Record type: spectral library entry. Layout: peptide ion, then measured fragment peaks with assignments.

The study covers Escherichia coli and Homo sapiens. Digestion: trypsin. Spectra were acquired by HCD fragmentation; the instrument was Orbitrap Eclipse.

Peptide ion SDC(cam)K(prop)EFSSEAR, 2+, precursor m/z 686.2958
110.071/90
115.086/23
129.102/98
133.043/186 = Imm-C(cam)
136.076/25
136.087/34
140.107/489
147.113/56
157.061/43
157.133/35
166.061/71
175.071/45 = a2
175.119/150 = y1
178.064/64
181.108/123
181.547/50
183.149/180
189.087/50
192.077/134
203.066/65 = b2
209.103/540
211.144/90
217.082/72
220.093/32
225.098/41
226.119/123
246.156/225 = y2
254.077/36
254.150/120
258.145/27
278.125/34
296.135/84
314.135/86
314.171/58
328.132/41
335.102/30 = a3
337.187/29
345.086/29 = b3-H2O
345.159/106
363.097/91 = b3
365.157/33
369.177/35
372.224/290
375.199/57 = y3
380.124/60
400.256/41
438.200/44
456.209/128
460.186/29 = int. DC(cam)K(prop)
462.231/182 = y4
471.731/33
472.232/63
472.733/108
474.202/116 = int. C(cam)K(prop)E
485.308/29
505.251/35 = y8++
516.210/23
531.253/28 = y5-H2O
547.218/59 = b4
549.263/481 = y5
572.251/31
576.262/75 = y9-H2O++
585.266/199 = y9++
614.281/26
615.278/31
641.338/37
650.343/83
658.250/32 = b5-H2O
668.343/92
676.260/65 = b5
676.857/119
678.320/27 = y6-H2O
696.331/830 = y6
755.442/41
756.444/70
772.373/23
792.350/30
807.364/129 = y7-H2O
825.373/999 = y7
855.509/40
856.514/41
868.328/49
885.413/28
886.412/38
942.451/73
943.455/282
944.457/375
988.553/28
991.484/30 = y8-H2O
998.496/42
999.498/65
1009.494/419 = y8
1074.584/53
1075.586/113
1144.604/39
1145.592/26
1154.593/51
1161.616/89
1162.617/282
1169.523/104 = y9
P(correct): 0.90

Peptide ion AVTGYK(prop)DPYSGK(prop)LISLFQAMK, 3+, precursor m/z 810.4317
120.080/142 = Imm-F
129.102/123 = y1-H2O
130.086/62 = y1-NH3
136.075/167 = Imm-Y
140.107/999
143.118/142 = a2
147.112/132 = y1
157.133/99
171.112/121 = b2
173.128/62 = int. VT-CO
175.119/48
181.551/235
183.149/58
185.164/276
199.180/101 = int. LI-CO
201.123/93 = int. VT
211.144/53
213.159/99
215.139/60
227.175/58 = int. LI
229.118/50
233.128/52
235.107/67
242.150/135 = int. GK(prop)
245.077/85
260.106/62
272.160/64 = b3
275.208/53
276.134/89 = int. FQ
278.153/121 = y2
296.197/61
298.212/93 = int. K(prop)L
300.155/303 = int. K(prop)D
311.171/71 = b4-H2O
329.182/192 = b4
347.171/74 = int. FQA
348.119/63
348.192/96 = int. YK(prop)
349.190/209 = y3
355.234/73 = int. GK(prop)L
358.161/76
371.175/57
380.160/107
405.213/84 = int. GYK(prop)
413.239/153
422.204/86
445.281/61
460.222/51 = y4-NH3
463.219/181 = int. YK(prop)D
476.251/59 = int. SLFQ
477.249/147 = y4
492.245/85 = b5
495.188/111
506.261/86 = int. TGYK(prop)
520.241/66 = int. GYK(prop)D
532.314/53
537.230/51
547.288/96
560.310/61
589.298/77 = int. PYSGK(prop)
621.288/233
624.318/305 = y5
629.329/84
647.340/54
676.367/150 = b6
690.346/65 = b12++
702.382/69 = int. PYSGK(prop)L
706.354/67
737.402/220 = y6
773.384/80 = b7-H2O
782.412/52
791.394/292 = b7
817.409/64
819.949/71 = y14++
824.434/989 = y7
888.450/51 = b8
937.518/743 = y8
956.482/93
993.559/52
1009.526/53
1042.483/114
1050.601/422 = y9
1051.506/62 = b9
1055.553/68
1094.608/107
1111.577/66
1138.541/96 = b10
1195.568/71 = b11
1212.590/422
1230.630/53
1251.672/216
1291.743/82 = y11
1294.724/62
1295.729/68
1378.773/96 = y12
1379.689/123 = b12
1411.697/54
1423.766/64
1424.769/96
1492.768/89 = b13
P(correct): 0.85

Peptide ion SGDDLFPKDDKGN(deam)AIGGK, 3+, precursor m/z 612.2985
110.071/154
117.065/100 = a2
120.080/238 = Imm-F
129.102/502 = y1-H2O
130.086/125 = y1-NH3
136.075/552
140.106/247
145.060/226 = b2
147.112/287 = y1
157.133/111
159.091/202
170.059/278
175.118/210
181.548/201
187.143/115
189.068/169
193.096/117
199.180/455
204.134/107 = y2
212.102/120
215.138/152
226.154/135
227.175/196
233.164/251
260.087/209 = b3
261.156/301 = y3
266.113/102
270.217/95
298.212/199
302.153/277
336.155/134
364.149/170
374.239/119 = y4
375.114/348 = b4
379.213/139
379.715/199
430.239/125
430.728/182 = y9++
445.277/290 = y5
456.210/99 = int. PKDD
456.256/129
460.203/158 = a5
465.198/118
488.198/137 = b5
518.255/99
518.756/180
540.282/112
545.341/103
552.288/160 = y11++
555.269/305
584.304/128 = int. PKDDK
594.281/96
600.814/999 = y12++
602.806/207
606.300/123 = prec-H2O+++
617.325/375 = y7
627.365/135
674.349/559 = y13++
708.361/95
730.891/138 = y14++
757.420/535
758.423/844
763.398/94
764.401/128
765.404/129
775.379/96
782.323/177
788.405/160 = y15++
811.485/99
812.489/160
820.419/279
821.423/391
822.425/461
837.403/103 = y16-NH3++
838.405/110
845.918/228 = y16++
849.413/134
858.467/188
859.470/323
860.458/140
874.428/128 = y17++
891.479/129
905.449/102
919.487/168
920.490/255
921.493/319
924.570/113
925.573/223
932.456/188
938.451/126
939.453/249
940.558/268
964.423/238
975.465/251 = y10
996.455/379
1012.477/151
1035.503/102
1036.506/357
1079.556/113
1200.622/168 = y12
P(correct): 0.98